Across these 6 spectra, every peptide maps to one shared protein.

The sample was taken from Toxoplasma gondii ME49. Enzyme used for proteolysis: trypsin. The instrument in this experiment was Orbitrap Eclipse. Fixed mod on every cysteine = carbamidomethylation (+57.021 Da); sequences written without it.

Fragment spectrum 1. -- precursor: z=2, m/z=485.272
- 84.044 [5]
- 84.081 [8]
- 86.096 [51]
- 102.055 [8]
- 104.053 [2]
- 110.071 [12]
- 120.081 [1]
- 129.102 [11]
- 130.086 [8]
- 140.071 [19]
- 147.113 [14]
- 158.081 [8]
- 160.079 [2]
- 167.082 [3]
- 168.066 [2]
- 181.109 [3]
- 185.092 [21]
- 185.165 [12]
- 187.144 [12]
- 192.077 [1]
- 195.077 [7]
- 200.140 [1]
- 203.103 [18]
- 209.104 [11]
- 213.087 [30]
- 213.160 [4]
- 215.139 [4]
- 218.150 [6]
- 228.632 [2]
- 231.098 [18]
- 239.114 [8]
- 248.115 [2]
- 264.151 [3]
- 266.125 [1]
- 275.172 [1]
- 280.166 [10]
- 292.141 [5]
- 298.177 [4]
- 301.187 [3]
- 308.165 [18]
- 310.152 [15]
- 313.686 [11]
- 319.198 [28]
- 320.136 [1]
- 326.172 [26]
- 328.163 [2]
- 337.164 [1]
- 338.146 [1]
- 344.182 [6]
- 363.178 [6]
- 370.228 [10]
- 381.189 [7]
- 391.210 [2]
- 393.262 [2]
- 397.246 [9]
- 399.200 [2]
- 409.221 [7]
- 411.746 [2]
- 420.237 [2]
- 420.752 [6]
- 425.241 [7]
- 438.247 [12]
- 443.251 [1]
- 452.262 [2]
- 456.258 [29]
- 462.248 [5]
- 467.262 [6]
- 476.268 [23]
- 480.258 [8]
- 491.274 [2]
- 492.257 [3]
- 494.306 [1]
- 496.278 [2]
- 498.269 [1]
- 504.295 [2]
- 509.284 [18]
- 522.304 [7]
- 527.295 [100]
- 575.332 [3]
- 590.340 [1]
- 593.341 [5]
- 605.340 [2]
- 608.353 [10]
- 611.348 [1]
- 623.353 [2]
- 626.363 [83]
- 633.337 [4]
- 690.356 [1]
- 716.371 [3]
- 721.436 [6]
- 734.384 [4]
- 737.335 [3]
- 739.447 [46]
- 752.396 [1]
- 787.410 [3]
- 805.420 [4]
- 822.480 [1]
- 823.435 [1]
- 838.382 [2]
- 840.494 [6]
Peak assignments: [(147.113, "y1 +K"), (218.150, "y2 +A"), (319.198, "y3 +T"), (456.258, "y4 +H"), (228.632, "y4++"), (527.295, "y5 +A"), (264.151, "y5++"), (626.363, "y6 +V"), (313.686, "y6++"), (739.447, "y7 +L"), (370.228, "y7++"), (840.494, "y8 +T"), (420.752, "y8++"), (231.098, "b2 +ET"), (344.182, "b3 +L"), (443.251, "b4 +V"), (752.396, "b7 +AHT"), (823.435, "b8 +A"), (129.102, "y1-H2O"), (130.086, "y1-NH3"), (200.140, "y2-H2O"), (301.187, "y3-H2O"), (438.247, "y4-H2O"), (509.284, "y5-H2O"), (608.353, "y6-H2O"), (721.436, "y7-H2O"), (822.480, "y8-H2O"), (411.746, "y8-H2O++"), (213.087, "b2-H2O"), (425.241, "b4-H2O"), (496.278, "b5-H2O"), (633.337, "b6-H2O"), (734.384, "b7-H2O"), (805.420, "b8-H2O"), (102.055, "a1"), (203.103, "a2"), (476.268, "parent-H2O++"), (181.109, "internal AH-CO"), (185.165, "internal LV-CO"), (187.144, "internal TL-CO"), (209.104, "internal AH"), (213.160, "internal LV"), (215.139, "internal TL"), (239.114, "internal HT"), (292.141, "internal AHT-H2O"), (310.152, "internal AHT"), (381.189, "internal AHTA"), (409.221, "internal VAHT"), (84.044, "imm E-H2O"), (84.081, "imm K-NH3"), (86.096, "imm L/I"), (110.071, "imm H")]
Leading candidate: ETLVAHTAK (confident, 99%)

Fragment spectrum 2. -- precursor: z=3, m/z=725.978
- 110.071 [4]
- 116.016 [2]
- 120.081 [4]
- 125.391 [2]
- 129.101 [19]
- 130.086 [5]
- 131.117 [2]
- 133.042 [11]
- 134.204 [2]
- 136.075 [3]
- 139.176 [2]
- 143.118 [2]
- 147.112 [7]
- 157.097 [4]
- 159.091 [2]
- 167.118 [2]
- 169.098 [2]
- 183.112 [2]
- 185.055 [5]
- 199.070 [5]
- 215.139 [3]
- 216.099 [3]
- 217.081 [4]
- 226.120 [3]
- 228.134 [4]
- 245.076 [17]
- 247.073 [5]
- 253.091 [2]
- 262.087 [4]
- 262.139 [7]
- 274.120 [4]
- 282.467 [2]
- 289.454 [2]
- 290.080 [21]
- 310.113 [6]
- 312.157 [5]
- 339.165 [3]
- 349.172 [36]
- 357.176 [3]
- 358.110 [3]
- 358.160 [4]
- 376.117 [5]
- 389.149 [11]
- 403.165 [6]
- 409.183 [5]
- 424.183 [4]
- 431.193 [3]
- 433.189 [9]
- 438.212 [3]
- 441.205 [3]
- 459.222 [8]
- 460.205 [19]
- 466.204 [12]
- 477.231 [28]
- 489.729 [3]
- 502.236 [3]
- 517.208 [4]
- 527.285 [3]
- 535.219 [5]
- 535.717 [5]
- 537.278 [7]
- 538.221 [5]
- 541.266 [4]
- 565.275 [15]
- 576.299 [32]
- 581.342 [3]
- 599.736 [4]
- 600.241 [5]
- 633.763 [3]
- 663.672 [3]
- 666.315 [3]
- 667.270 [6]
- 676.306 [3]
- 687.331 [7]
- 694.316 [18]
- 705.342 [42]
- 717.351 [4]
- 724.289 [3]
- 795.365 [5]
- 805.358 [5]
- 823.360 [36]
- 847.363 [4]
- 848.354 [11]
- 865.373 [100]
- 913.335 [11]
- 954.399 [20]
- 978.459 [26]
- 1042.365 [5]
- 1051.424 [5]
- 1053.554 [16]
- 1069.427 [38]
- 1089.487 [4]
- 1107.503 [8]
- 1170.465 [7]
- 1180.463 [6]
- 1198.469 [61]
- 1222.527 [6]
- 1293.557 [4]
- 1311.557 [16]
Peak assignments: [(147.112, "y1 +K"), (262.139, "y2 +D"), (349.172, "y3 +S"), (477.231, "y4 +Q"), (576.299, "y5 +V"), (705.342, "y6 +E"), (865.373, "y7 +C"), (433.189, "y7++"), (978.459, "y8 +L"), (489.729, "y8++"), (1107.503, "y9 +E"), (1222.527, "y10 +D"), (157.097, "b2 +GV"), (466.204, "b5 +GDH"), (565.275, "b6 +V"), (694.316, "b7 +E"), (823.360, "b8 +E"), (954.399, "b9 +M"), (1069.427, "b10 +D"), (535.219, "b10++"), (1198.469, "b11 +E"), (599.736, "b11++"), (1311.557, "b12 +L"), (130.086, "y1-NH3"), (459.222, "y4-H2O"), (460.205, "y4-NH3"), (687.331, "y6-H2O"), (847.363, "y7-H2O"), (848.354, "y7-NH3"), (424.183, "y7-H2O++"), (1089.487, "y9-H2O"), (676.306, "b7-H2O"), (1051.424, "b10-H2O"), (1180.463, "b11-H2O"), (129.101, "a2"), (438.212, "a5"), (537.278, "a6"), (795.365, "a8"), (216.099, "internal QS"), (217.081, "internal DE-CO"), (228.134, "internal VQ"), (245.076, "internal DE"), (247.073, "internal MD"), (262.087, "internal CE-CO"), (274.120, "internal LC"), (290.080, "internal CE"), (310.113, "internal GDH"), (339.165, "internal EVQ-H2O"), (357.176, "internal EVQ"), (358.110, "internal EMD-H2O"), (358.160, "internal VEE"), (376.117, "internal EMD"), (389.149, "internal CEV"), (403.165, "internal ELC"), (409.183, "internal VGDH"), (502.236, "internal LCEV"), (517.208, "internal CEVQ"), (110.071, "imm H"), (133.042, "imm C(cam)"), (535.717, "b10++ 13C"), (600.241, "b11++ 13C")]
Leading candidate: GVGDHVEEMDELCEVQSDK (confident, 99%)

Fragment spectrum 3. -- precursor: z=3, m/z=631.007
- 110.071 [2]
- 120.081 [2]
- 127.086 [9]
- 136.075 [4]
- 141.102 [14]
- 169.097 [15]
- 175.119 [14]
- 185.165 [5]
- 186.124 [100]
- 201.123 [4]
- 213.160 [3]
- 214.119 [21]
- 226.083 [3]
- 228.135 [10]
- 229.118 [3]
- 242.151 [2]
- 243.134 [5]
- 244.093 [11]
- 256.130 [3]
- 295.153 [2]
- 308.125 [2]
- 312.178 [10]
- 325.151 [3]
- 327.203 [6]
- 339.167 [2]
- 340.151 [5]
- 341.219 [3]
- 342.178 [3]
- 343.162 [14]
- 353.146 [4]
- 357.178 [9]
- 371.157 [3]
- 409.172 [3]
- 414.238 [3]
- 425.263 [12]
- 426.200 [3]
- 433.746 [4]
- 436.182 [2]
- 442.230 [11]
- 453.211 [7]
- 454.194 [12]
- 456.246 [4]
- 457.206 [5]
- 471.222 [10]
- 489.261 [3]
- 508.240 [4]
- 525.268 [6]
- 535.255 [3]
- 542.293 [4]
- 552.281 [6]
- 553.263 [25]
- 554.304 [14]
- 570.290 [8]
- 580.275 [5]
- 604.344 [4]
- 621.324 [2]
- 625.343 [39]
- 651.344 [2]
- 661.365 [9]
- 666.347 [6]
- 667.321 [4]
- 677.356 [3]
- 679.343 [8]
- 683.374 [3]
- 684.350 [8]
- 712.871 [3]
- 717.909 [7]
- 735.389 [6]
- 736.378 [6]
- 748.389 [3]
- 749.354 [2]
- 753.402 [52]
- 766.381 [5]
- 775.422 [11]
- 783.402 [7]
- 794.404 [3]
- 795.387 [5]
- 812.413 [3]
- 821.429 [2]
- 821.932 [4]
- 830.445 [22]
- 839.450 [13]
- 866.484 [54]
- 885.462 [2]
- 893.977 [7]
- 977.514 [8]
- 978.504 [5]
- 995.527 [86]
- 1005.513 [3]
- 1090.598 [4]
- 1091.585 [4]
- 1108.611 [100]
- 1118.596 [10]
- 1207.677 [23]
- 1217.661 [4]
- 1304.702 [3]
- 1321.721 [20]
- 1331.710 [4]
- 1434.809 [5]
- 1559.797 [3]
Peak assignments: [(175.119, "y1 +R"), (312.178, "y2 +H"), (425.263, "y3 +L"), (554.304, "y4 +E"), (625.343, "y5 +A"), (753.402, "y6 +Q"), (866.484, "y7 +I"), (433.746, "y7++"), (995.527, "y8 +E"), (1108.611, "y9 +L"), (1207.677, "y10 +V"), (604.344, "y10++"), (1321.721, "y11 +N"), (661.365, "y11++"), (1434.809, "y12 +L"), (717.909, "y12++"), (775.422, "y13++ +D"), (839.450, "y14++ +Q"), (214.119, "b2 +NV"), (342.178, "b3 +Q"), (457.206, "b4 +D"), (570.290, "b5 +L"), (783.402, "b7 +NV"), (295.153, "y2-NH3"), (735.389, "y6-H2O"), (736.378, "y6-NH3"), (977.514, "y8-H2O"), (978.504, "y8-NH3"), (489.261, "y8-H2O++"), (1090.598, "y9-H2O"), (1091.585, "y9-NH3"), (1304.702, "y11-NH3"), (830.445, "y14-H2O++"), (325.151, "b3-NH3"), (552.281, "b5-H2O"), (553.263, "b5-NH3"), (766.381, "b7-NH3"), (186.124, "a2"), (542.293, "a5"), (185.165, "internal VL-CO"), (201.123, "internal DL-CO"), (213.160, "internal VL"), (228.135, "internal VQ"), (229.118, "internal DL"), (242.151, "internal IQ"), (243.134, "internal LE"), (244.093, "internal QD"), (327.203, "internal LNV"), (343.162, "internal VQD"), (357.178, "internal QDL"), (442.230, "internal DLNV"), (456.246, "internal VQDL"), (471.222, "internal QDLN"), (110.071, "imm H")]
Leading candidate: NVQDLNVLEIQAELHR (confident, 99%)

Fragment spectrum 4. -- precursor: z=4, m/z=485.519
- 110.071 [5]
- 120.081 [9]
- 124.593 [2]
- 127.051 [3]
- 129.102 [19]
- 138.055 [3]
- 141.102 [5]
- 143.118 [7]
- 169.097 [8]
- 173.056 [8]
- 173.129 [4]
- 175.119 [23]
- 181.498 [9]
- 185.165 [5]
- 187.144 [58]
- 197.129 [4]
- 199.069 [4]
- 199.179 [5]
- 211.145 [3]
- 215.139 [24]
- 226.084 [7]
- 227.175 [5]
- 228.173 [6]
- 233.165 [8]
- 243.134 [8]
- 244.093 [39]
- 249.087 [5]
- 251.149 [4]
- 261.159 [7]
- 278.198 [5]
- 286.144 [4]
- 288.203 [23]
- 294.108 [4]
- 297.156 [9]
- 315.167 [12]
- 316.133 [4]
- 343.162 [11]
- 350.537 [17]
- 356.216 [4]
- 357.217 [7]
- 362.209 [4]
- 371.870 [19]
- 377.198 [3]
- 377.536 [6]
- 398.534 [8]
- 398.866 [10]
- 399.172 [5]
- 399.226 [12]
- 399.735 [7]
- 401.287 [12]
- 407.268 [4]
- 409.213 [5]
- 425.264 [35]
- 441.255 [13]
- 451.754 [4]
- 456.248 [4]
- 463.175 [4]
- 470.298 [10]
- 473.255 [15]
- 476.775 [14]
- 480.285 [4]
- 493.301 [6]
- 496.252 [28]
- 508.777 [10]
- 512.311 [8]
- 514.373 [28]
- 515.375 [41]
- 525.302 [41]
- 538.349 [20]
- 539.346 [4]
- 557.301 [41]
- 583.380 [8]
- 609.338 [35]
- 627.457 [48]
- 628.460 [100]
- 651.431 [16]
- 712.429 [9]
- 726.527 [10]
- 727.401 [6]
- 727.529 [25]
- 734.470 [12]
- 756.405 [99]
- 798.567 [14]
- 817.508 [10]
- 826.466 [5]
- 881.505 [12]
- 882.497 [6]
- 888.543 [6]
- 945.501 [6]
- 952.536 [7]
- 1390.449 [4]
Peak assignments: [(175.119, "y1 +R"), (288.203, "y2 +L"), (425.264, "y3 +H"), (538.349, "y4 +L"), (651.431, "y5 +L"), (399.735, "y6++ +M[Oxidation]"), (945.501, "y7 +M[Oxidation]"), (473.255, "y7++"), (508.777, "y8++ +A"), (557.301, "y9++ +P"), (371.870, "y9+++"), (228.173, "b2 +VK"), (357.217, "b3 +E"), (470.298, "b4 +L"), (583.380, "b5 +L"), (712.429, "b6 +E"), (826.466, "b7 +N"), (261.159, "y4-NH3++"), (734.470, "y6-CH4SO"), (881.505, "y7-CH4SO"), (441.255, "y7-CH4SO++"), (476.775, "y8-CH4SO++"), (525.302, "y9-CH4SO++"), (211.145, "b2-NH3"), (316.133, "internal PAM[Oxidation]"), (110.071, "imm H")]
Leading candidate: VKELLENPAM[Oxidation]M[Oxidation]LLHLR (confident, 99%)
Probably mixed in: GDAVILILR/2 at m/z 485.31, with b2 173.056, b3 244.093, b4 343.162, y3 401.287, b5 456.248, y4 514.373, y5 627.457, y6 726.527

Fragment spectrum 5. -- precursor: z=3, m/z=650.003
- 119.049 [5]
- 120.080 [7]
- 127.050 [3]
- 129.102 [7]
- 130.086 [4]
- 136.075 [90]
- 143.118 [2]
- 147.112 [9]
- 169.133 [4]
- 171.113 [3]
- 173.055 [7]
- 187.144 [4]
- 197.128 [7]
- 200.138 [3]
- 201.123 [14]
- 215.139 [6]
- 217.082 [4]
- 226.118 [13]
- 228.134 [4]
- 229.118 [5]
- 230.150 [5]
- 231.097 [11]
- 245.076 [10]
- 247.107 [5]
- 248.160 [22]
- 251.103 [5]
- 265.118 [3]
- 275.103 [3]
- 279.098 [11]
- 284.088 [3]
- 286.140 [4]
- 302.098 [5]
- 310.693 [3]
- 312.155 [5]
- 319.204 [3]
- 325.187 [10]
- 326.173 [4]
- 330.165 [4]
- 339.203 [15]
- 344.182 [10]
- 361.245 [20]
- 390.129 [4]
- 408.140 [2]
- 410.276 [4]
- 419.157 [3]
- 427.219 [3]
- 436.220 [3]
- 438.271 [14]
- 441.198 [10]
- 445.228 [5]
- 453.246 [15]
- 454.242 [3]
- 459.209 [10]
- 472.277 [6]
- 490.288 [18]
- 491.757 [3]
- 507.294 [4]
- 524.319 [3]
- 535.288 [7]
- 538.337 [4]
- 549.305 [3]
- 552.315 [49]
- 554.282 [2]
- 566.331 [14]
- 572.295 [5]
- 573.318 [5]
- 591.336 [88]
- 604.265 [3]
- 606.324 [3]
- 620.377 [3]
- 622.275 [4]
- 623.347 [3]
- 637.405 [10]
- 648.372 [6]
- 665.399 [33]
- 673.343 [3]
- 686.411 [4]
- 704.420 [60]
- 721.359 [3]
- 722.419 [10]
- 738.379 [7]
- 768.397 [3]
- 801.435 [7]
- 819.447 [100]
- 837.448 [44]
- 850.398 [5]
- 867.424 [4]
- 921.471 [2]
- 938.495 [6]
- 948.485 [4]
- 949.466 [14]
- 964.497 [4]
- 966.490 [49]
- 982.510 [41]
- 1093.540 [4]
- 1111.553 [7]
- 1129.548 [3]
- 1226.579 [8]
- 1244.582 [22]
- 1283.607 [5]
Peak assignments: [(147.112, "y1 +K"), (248.160, "y2 +T"), (361.245, "y3 +L"), (490.288, "y4 +E"), (591.336, "y5 +T"), (704.420, "y6 +I"), (819.447, "y7 +D"), (982.510, "y8 +Y"), (491.757, "y8++"), (1111.553, "y9 +E"), (1226.579, "y10 +D"), (1283.607, "y11 +G"), (197.128, "b2 +VP"), (325.187, "b3 +Q"), (438.271, "b4 +L"), (552.315, "b5 +N"), (665.399, "b6 +I"), (722.419, "b7 +G"), (837.448, "b8 +D"), (966.490, "b9 +E"), (1129.548, "b10 +Y"), (1244.582, "b11 +D"), (129.102, "y1-H2O"), (130.086, "y1-NH3"), (230.150, "y2-H2O"), (472.277, "y4-H2O"), (686.411, "y6-H2O"), (801.435, "y7-H2O"), (964.497, "y8-H2O"), (1093.540, "y9-H2O"), (535.288, "b5-NH3"), (648.372, "b6-NH3"), (948.485, "b9-H2O"), (949.466, "b9-NH3"), (169.133, "a2"), (410.276, "a4"), (524.319, "a5"), (637.405, "a6"), (938.495, "a9"), (143.118, "internal IG-CO"), (171.113, "internal IG"), (173.055, "internal GD"), (187.144, "internal IT-CO"), (200.138, "internal LN-CO"), (201.123, "internal DI-CO"), (215.139, "internal IT"), (217.082, "internal DE-CO"), (226.118, "internal PQ"), (228.134, "internal LN"), (229.118, "internal DI"), (231.097, "internal TE"), (245.076, "internal DE"), (251.103, "internal YD-CO"), (279.098, "internal YD"), (284.088, "internal GDE-H2O"), (286.140, "internal IGD"), (302.098, "internal GDE"), (312.155, "internal DIT-H2O"), (326.173, "internal ITE-H2O"), (330.165, "internal DIT"), (339.203, "internal PQL"), (344.182, "internal ITE"), (390.129, "internal DEY-H2O"), (408.140, "internal DEY"), (445.228, "internal TELT"), (453.246, "internal PQLN"), (459.209, "internal DITE"), (566.331, "internal PQLNI"), (136.075, "imm Y")]
Leading candidate: VPQLNIGDEYDITELTK (confident, 98%)

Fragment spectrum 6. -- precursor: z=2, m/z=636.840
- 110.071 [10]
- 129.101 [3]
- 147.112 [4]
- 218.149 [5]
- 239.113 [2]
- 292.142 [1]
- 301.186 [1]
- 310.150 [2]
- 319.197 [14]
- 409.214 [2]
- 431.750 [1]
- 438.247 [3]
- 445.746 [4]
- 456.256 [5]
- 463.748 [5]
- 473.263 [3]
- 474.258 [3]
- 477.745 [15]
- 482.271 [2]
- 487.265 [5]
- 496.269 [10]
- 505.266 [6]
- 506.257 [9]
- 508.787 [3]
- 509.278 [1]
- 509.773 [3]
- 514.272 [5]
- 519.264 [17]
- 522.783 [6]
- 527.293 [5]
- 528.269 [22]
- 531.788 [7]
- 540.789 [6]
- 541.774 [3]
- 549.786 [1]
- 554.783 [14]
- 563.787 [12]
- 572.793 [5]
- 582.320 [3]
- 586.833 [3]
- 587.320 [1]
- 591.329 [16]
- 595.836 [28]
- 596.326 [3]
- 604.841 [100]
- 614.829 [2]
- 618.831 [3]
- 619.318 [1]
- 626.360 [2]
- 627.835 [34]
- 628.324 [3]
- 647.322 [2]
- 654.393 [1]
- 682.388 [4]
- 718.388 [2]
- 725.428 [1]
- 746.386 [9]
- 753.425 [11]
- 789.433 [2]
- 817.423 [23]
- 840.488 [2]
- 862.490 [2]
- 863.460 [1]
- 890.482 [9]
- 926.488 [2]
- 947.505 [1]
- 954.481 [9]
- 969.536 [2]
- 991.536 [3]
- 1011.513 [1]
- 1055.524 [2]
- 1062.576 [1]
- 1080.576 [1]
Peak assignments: [(147.112, "y1 +K"), (218.149, "y2 +A"), (319.197, "y3 +T"), (456.256, "y4 +H"), (527.293, "y5 +A"), (626.360, "y6 +V"), (840.488, "y8 +TL"), (969.536, "y9 +E"), (647.322, "b5"), (746.386, "b6 +V"), (817.423, "b7 +A"), (409.214, "b7++"), (954.481, "b8 +H"), (477.745, "b8++"), (1055.524, "b9 +T"), (528.269, "b9++"), (563.787, "b10++ +A"), (129.101, "y1-H2O"), (301.186, "y3-H2O"), (438.247, "y4-H2O"), (509.278, "y5-H2O"), (682.388, "b6-CH4SO"), (753.425, "b7-CH4SO"), (890.482, "b8-CH4SO"), (991.536, "b9-CH4SO"), (519.264, "b9-H2O++"), (554.783, "b10-H2O++"), (619.318, "a5"), (718.388, "a6"), (789.433, "a7"), (926.488, "a8"), (604.841, "parent-CH4SO++"), (627.835, "parent-H2O++"), (628.324, "parent-NH3++"), (239.113, "internal HT"), (292.142, "internal AHT-H2O"), (310.150, "internal AHT"), (110.071, "imm H")]
Leading candidate: M[Oxidation]RETLVAHTAK (confident, 99%)

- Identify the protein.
  Dihydrolipoamide acetyltransferase component of pyruvate dehydrogenase complex (TGME49_319920, A0A125YJJ9).

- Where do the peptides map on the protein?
  GVGDHVEEMDELCEVQSDK (94-112), VPQLNIGDEYDITELTK (451-467), MRETLVAHTAK (468-478), ETLVAHTAK (470-478), NVQDLNVLEIQAELHR (541-556), VKELLENPAMMLLHLR (654-669).

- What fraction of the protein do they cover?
  The peptides cover 79 of the 669 residues, i.e. 12%.